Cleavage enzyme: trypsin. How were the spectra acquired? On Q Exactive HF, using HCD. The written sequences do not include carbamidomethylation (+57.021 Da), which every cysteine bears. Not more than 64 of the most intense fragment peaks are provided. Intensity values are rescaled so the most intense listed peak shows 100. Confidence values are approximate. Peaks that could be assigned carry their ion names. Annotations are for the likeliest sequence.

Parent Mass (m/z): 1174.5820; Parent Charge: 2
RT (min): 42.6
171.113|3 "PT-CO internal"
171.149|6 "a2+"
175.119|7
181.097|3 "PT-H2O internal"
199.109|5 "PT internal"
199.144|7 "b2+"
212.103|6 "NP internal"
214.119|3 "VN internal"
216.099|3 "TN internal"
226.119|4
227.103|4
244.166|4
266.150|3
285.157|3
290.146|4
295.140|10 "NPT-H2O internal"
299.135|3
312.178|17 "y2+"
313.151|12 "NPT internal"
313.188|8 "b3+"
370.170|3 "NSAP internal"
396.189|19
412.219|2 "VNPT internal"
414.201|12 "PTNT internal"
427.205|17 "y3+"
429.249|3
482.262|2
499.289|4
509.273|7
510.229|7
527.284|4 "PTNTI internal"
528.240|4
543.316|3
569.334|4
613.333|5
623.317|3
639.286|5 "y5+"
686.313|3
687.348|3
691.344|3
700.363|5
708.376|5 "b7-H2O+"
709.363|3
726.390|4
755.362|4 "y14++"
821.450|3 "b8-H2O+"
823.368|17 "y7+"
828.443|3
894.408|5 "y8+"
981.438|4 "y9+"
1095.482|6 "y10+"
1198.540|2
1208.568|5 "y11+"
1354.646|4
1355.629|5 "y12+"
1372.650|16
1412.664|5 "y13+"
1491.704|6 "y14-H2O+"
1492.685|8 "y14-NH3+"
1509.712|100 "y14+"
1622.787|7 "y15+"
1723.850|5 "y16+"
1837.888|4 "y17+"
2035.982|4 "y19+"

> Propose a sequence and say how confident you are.
VVNPTNTIPGFLNSAPSPDDRH
Confidence: 0.99